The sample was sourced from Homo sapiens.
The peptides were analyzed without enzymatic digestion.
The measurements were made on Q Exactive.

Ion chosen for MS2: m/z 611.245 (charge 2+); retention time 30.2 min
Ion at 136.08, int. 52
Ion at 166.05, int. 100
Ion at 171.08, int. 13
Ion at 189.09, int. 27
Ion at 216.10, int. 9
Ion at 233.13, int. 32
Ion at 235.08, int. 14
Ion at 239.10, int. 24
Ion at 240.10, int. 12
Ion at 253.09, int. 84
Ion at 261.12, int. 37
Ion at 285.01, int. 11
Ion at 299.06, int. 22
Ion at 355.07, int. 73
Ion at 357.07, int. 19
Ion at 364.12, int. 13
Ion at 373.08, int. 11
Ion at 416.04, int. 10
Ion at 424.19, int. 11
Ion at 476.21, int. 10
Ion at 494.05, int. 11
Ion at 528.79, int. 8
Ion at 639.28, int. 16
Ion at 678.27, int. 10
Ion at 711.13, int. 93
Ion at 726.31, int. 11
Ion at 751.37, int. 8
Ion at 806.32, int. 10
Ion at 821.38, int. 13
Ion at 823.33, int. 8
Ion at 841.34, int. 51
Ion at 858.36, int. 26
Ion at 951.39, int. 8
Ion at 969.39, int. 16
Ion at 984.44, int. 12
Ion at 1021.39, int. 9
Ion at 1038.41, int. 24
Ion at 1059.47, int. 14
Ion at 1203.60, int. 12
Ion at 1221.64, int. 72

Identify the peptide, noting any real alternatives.
YPYSQSDQSM(ox)
How sure: near certain

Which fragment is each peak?
166.05 = y1, 253.09 = y2, 136.08 = imm(Y), 841.34 = b7, 261.12 = b2, 233.13 = a2, 189.09 = y2-CH4SO, 1038.41 = b9-H2O, 639.28 = b5, 969.39 = b8, 235.08 = y2-H2O, 364.12 = y3-NH3, 726.31 = b6, 424.19 = b3, 476.21 = int. PYSQ, 678.27 = int. PYSQSD, 216.10 = int. SQ, 823.33 = b7-H2O, 951.39 = b8-H2O

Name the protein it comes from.
BAG family molecular chaperone regulator 4 (BAG4, O95429), residues 300 to 309.

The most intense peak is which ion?
Ion: y1. m/z: 166.05. Corresponds to the last residue (M), charge 1+.